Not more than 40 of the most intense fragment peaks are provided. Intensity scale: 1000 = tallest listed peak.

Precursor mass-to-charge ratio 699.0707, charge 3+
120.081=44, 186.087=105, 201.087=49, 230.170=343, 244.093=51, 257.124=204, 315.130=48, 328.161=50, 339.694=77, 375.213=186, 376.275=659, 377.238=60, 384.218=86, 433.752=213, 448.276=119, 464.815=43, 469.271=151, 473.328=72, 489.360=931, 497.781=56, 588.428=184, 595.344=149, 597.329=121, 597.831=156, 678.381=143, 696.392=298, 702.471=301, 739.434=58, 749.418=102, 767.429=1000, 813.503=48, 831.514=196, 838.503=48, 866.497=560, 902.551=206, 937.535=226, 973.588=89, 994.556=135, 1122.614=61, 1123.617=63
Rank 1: [TMT6plex]-FAFTAVAGQAAENVLK[TMT6plex], probability 0.99
Species: Drosophila melanogaster
Precursor neutral mass: 2094.190 Da
Fragment matches: 376.275 [y1]; 489.360 [y2]; 588.428 [y3]; 702.471 [y4]; 831.514 [y5]; 902.551 [y6]; 973.588 [y7]; 377.238 [b1]; 448.276 [b2]; 595.344 [b3]; 696.392 [b4]; 767.429 [b5]; 866.497 [b6]; 937.535 [b7]; 994.556 [b8]; 1122.614 [b9]; 813.503 [y5-18]; 678.381 [b4-18]; 749.418 [b5-18]; 739.434 [a5]; 838.503 [a6]; 186.087 [int(GQ)]; 201.087 [int(AE)]; 244.093 [int(EN)]; 257.124 [int(AGQ)]; 315.130 [int(AEN)]; 328.161 [int(AGQA)]; 120.081 [Imm-F]; 230.170 [intact tag]; 1123.617 [b9 isotope]

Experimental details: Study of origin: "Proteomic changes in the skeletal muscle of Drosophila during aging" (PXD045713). The origin of the sample is Drosophila melanogaster. Sample conditions: run type: fraction series; strain: w1118; material: thorax (skeletal muscle), male; mixed conditions: age 1 week and 8 weeks; fraction: 13. The peptides come from proteins digested with trypsin. MS instrument: Orbitrap Fusion | fragmentation: HCD.